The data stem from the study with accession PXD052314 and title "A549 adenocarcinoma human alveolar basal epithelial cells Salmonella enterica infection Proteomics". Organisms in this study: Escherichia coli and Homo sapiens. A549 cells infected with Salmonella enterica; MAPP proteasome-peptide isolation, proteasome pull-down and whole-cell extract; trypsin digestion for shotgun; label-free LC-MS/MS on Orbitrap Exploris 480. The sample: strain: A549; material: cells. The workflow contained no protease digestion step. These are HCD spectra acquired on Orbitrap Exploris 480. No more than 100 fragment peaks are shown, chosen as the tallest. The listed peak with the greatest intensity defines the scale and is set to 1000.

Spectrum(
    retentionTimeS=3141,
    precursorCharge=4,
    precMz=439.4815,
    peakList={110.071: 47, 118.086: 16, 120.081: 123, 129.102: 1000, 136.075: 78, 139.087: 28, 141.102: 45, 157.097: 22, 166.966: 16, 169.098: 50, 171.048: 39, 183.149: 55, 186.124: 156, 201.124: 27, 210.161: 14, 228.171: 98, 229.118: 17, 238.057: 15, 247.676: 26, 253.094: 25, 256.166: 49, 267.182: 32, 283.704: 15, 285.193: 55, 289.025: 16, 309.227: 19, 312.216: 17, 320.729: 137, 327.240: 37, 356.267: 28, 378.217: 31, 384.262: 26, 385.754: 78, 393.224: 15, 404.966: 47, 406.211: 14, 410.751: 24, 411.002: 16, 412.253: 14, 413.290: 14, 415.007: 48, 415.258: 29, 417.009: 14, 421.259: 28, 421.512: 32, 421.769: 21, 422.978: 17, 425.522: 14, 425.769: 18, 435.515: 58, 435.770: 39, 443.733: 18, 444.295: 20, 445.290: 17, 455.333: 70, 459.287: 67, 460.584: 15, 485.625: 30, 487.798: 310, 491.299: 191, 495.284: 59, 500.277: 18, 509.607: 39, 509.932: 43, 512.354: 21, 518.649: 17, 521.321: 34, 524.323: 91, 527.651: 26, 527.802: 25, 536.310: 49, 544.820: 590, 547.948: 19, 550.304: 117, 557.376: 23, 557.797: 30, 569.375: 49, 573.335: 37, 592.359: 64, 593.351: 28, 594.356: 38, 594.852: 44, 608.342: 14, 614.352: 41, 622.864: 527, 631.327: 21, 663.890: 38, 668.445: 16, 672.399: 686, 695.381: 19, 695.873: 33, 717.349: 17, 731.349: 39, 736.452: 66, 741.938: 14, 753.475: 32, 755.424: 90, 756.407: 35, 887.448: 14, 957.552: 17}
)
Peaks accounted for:
- 110.071: imm. H
- 120.081: imm. F
- 136.075: imm. Y
- 201.124: a2
- 229.118: b2
- 378.217: y6++
- 393.224: y3
- 443.733: y7++
- 500.277: y8++
- 509.607: y12+++
- 521.321: y4
- 547.948: y13+++
- 557.797: y9++
- 592.359: y5
- 631.327: y10++
- 695.381: y11++
- 755.424: y6
Hits:
1. LDHKFDLMYAKRAF 90%
Mods: none
Elemental formula: C82H123N21O20S
Calculated mass: 1753.8974 Da
Precursor error: -0.3 ppm
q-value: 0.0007
Precursor neutral mass: 1753.897 Da
Probable second peptide in the scan: GKVKVGVNGFGRIGRLV (4+), giving y1 118.086, b2 186.124, b3 285.193, b4 413.290, y4 444.295, b5 512.354, y5 557.376, b6 569.375, b7 668.445